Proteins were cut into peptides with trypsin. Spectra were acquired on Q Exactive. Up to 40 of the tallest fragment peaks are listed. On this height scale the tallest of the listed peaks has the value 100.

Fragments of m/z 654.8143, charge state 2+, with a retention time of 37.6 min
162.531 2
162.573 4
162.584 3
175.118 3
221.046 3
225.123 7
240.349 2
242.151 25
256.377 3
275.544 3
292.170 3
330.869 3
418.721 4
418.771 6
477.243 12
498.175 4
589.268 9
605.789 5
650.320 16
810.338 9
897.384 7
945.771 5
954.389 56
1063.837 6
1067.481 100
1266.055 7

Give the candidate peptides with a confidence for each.
LQLGSSMDSSQR (99%)

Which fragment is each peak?
175.118: y1, 225.123: b2-NH3, 242.151: b2, 477.243: y4, 589.268: y11-H2O++, 810.338: y7, 897.384: y8, 954.389: y9, 1067.481: y10

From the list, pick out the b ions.
b2.

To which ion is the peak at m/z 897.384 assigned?
m/z 897.384 is assigned as y8, that is, the last 8 residues (SSMDSSQR), charge 1+.

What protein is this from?
Calcium/calmodulin-dependent protein kinase 1Db isoform X1 (camk1db, A0A6P6JHF5, Carassius auratus), residues 324 to 335.